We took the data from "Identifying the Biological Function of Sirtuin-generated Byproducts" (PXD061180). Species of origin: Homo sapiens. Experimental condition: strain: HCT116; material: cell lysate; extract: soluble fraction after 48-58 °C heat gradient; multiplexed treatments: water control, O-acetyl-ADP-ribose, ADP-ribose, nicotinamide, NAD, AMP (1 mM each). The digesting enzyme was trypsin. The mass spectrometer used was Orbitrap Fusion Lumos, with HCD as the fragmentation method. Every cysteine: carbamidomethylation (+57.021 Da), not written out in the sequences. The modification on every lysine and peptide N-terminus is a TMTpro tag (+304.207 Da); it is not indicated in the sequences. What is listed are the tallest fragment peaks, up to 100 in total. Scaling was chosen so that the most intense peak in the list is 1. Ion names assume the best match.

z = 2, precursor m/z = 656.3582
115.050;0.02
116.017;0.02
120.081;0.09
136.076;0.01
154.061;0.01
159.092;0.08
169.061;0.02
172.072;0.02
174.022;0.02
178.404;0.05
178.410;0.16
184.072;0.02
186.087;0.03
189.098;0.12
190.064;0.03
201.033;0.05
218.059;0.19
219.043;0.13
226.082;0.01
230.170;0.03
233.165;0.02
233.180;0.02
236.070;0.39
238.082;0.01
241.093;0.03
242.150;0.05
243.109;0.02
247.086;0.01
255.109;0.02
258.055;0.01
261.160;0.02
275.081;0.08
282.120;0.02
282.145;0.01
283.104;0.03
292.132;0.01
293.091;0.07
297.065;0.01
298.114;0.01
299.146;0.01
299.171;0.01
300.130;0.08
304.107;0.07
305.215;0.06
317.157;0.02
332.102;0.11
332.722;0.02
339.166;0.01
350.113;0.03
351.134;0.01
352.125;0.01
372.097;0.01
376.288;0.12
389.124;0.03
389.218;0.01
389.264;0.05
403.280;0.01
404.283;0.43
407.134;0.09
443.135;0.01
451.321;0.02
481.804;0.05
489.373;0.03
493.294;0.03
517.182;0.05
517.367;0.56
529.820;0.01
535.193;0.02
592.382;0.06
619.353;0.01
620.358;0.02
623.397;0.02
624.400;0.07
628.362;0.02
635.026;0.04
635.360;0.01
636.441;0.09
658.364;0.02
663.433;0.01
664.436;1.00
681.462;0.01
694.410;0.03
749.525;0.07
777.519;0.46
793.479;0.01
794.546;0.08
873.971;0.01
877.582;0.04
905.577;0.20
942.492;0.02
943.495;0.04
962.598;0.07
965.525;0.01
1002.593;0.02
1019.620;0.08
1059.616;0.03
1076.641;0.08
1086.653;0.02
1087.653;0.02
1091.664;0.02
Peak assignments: int. GG at 115.050, immonium F at 120.081, int. GGG at 172.072, int. QG at 186.087, y2-H2O at 218.059, int. IF-CO at 233.165, y2 at 236.070, int. LQ at 242.150, int. QGG at 243.109, int. IF at 261.160, y3-H2O at 275.081, y3 at 293.091, int. LQG at 299.171, int. QGGG at 300.130, whole tag at 305.215, y4-H2O at 332.102, y4 at 350.113, a1 at 376.288, int. FLQ at 389.218, b1 at 404.283, y5 at 407.134, a2 at 489.373, b2 at 517.367, y6 at 535.193, a3 at 636.441, b3 at 664.436, a4 at 749.525, b4 at 777.519, a5 at 877.582, b5 at 905.577, b6 at 962.598, b7-NH3 at 1002.593, b7 at 1019.620, b8-NH3 at 1059.616, b8 at 1076.641
Rank 1: VIFLQGGGCG
Confidence: 99%
Precursor error: +3.1 ppm; Cleavages seen: 8 of 9; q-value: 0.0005; Protein match: Phosphoserine aminotransferase (PSAT1, Q9Y617); Position in protein: 72-81; Neutral mass: 1310.702 Da; Peptide ends: one end was not made by the enzyme